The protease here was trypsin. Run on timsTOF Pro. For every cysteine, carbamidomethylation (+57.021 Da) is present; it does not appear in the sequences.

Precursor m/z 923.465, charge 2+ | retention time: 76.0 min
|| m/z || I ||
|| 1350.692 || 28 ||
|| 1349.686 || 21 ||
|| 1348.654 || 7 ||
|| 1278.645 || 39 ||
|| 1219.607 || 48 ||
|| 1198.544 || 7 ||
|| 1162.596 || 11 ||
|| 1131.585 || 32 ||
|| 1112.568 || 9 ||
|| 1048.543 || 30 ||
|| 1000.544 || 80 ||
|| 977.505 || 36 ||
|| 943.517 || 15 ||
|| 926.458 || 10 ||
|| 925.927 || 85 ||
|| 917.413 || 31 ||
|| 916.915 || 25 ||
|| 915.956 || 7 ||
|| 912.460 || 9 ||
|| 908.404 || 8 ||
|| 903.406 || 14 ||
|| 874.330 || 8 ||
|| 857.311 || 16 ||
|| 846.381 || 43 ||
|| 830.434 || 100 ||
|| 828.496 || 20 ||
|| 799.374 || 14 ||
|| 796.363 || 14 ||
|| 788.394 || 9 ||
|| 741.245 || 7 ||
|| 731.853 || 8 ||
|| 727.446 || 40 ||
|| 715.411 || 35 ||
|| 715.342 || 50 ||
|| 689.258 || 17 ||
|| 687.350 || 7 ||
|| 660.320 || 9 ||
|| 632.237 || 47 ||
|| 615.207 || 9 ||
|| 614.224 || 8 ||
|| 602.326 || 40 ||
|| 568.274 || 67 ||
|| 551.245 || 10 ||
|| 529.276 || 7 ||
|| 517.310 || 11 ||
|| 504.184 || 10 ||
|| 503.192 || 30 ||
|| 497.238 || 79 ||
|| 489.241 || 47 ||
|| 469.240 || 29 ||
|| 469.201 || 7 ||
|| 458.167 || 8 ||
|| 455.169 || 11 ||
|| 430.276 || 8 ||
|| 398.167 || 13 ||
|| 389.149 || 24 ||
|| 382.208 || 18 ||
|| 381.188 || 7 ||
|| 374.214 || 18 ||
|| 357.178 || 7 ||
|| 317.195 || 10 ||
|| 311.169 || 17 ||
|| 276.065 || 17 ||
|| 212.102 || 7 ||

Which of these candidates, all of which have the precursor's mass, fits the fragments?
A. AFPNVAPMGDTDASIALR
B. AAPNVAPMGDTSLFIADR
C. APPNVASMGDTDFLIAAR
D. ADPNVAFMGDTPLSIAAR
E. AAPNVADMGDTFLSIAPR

D
Compare the matched b and y ions: 1 for A, 0 for B, 2 for C, 17 for D and 0 for E.

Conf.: 0.99
Annotation: internal PN = 212.102; y3 = 317.195; internal PNVA = 382.208; b4 = 398.167; y4 = 430.276; a5 = 469.240; b5 = 497.238; y5 = 517.310; internal PNVAF = 529.276; b6-NH3 = 551.245; b6 = 568.274; internal PNVAFM = 660.320; a7 = 687.350; b7 = 715.342; y7 = 727.446; y8 = 828.496; y16 2+ = 830.434; b8 = 846.381; b9 = 903.406; y9 = 943.517; y10 = 1000.544; y11 = 1131.585; y12 = 1278.645; y13 = 1349.686; y13 13C = 1350.692